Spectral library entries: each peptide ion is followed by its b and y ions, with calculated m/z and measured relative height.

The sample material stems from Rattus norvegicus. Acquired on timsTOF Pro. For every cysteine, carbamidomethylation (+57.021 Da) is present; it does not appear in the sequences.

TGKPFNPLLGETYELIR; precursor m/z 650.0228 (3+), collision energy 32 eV
[371.698,100] b7^2;
[397.724,38] y6^2;
[401.287,49] y3;
[428.240,34] b8^2;
[484.782,44] b9^2;
[513.293,63] b10^2;
[530.330,5] y4;
[577.814,43] b11^2;
[645.336,28] b6;
[652.366,54] y11^2;
[693.393,36] y5;
[794.441,35] y6;
[855.472,57] b8;
[895.496,29] y15^2;
[923.483,33] y7;
[968.556,37] b9;
[980.505,44] y8;
[1025.578,24] b10;
[1093.589,24] y9

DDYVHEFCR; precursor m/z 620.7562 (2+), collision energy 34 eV
[231.061,17] b2;
[335.150,30] y2;
[394.124,82] b3;
[482.218,37] y3;
[493.193,6] b4;
[611.261,41] y4;
[630.252,37] b5;
[748.320,100] y5;
[759.294,23] b6;
[847.388,36] y6;
[1010.451,11] y7;
[1066.393,20] b8

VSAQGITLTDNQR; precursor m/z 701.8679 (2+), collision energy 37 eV
[258.145,9] b3;
[303.178,6] y2;
[386.203,26] b4;
[417.220,26] y3;
[443.225,17] b5;
[532.247,21] y4;
[556.309,10] b6;
[633.295,36] y5;
[657.357,10] b7;
[746.379,40] y6;
[770.441,3] b8;
[847.427,100] y7;
[960.511,9] y8;
[986.515,4] b10;
[1017.532,64] y9;
[1145.591,14] y10;
[1216.628,17] y11;
[1228.617,3] b12;
[1303.660,7] y12

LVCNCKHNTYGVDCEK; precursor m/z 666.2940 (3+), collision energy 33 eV
[436.186,77] y3;
[551.213,58] y4;
[564.258,52] b9^2;
[611.761,49] y10^2;
[645.790,80] b10^2;
[675.809,59] y11^2;
[707.303,79] y6;
[723.834,51] b12^2;
[775.359,67] b6;
[781.348,70] b13^2;
[812.846,75] y13^2;
[870.366,92] y7;
[892.861,100] y14^2;
[912.418,37] b7;
[942.395,54] y15^2;
[971.414,33] y8;
[1085.457,58] y9;
[1222.516,38] y10

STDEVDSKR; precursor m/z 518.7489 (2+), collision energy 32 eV
[303.214,25] y2;
[304.114,16] b3;
[390.246,20] y3;
[433.157,47] b4;
[505.273,78] y4;
[604.341,43] y5;
[647.252,12] b6;
[733.384,26] y6;
[848.411,100] y7

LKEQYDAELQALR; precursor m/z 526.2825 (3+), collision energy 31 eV
[359.240,78] y3;
[389.193,41] b6^2;
[487.299,68] y4;
[600.383,85] y5;
[662.351,26] b5;
[668.331,31] y11^2;
[729.425,94] y6;
[732.378,60] y12^2;
[777.378,93] b6;
[800.462,69] y7;
[848.415,100] b7;
[977.457,60] b8

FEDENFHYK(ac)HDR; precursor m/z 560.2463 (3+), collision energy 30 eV
[277.118,35] b2;
[290.146,5] y2;
[380.690,16] y5^2;
[392.145,12] b3;
[427.205,15] y3;
[449.220,23] y6^2;
[460.183,20] b7^2;
[522.754,20] y7^2;
[579.776,25] y8^2;
[597.310,9] y4;
[644.297,14] y9^2;
[695.297,9] b10^2;
[701.810,100] y10^2;
[760.374,17] y5;
[766.332,47] y11^2;
[897.433,27] y6;
[1044.501,11] y7;
[1287.587,2] y9

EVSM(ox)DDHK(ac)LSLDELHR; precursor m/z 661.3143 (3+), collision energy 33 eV
[316.150,24] b3;
[391.711,26] y6^2;
[425.262,35] y3;
[500.706,36] b8^2;
[554.305,42] y4;
[557.248,31] b9^2;
[576.822,42] y9^2;
[600.764,53] b10^2;
[645.352,27] y10^2;
[669.331,86] y5;
[702.865,38] y11^2;
[714.819,33] b12^2;
[760.379,19] y12^2;
[782.416,36] y6;
[830.299,6] b7;
[833.896,27] y13^2;
[869.448,49] y7;
[877.412,100] y14^2;
[904.412,37] b15^2;
[926.947,37] y15^2;
[982.532,38] y8;
[1000.404,20] b8;
[1113.488,12] b9;
[1152.637,8] y9

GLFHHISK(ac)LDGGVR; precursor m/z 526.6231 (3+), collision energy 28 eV
[318.181,39] b3;
[331.209,17] y3;
[388.230,60] y4;
[437.243,39] y8^2;
[455.240,10] b4;
[481.764,61] b8^2;
[493.785,37] y9^2;
[503.257,100] y5;
[538.306,33] b9^2;
[562.315,31] y10^2;
[592.299,42] b5;
[595.819,35] b10^2;
[616.341,53] y6;
[624.330,23] b11^2;
[630.844,48] y11^2;
[704.378,67] y12^2;
[705.383,60] b6;
[786.447,11] y7;
[792.415,21] b7;
[873.479,27] y8;
[962.521,14] b8;
[986.563,51] y9;
[1075.605,3] b9;
[1123.622,12] y10

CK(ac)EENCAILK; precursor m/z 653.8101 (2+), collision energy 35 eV
[260.197,67] y2;
[331.143,100] b2;
[373.281,32] y3;
[444.318,72] y4;
[460.186,35] b3;
[589.229,66] b4;
[604.349,42] y5;
[703.272,51] b5;
[718.392,44] y6;
[847.434,51] y7;
[863.302,17] b6;
[934.339,70] b7;
[976.477,94] y8;
[1047.423,14] b8;
[1146.582,19] y9;
[1160.507,8] b9

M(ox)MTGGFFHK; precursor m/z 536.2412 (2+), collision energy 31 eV
[279.083,54] b2;
[284.172,77] y2;
[431.240,48] y3;
[578.309,67] y4;
[635.330,41] y5;
[692.352,55] y6;
[793.399,100] y7;
[924.440,81] y8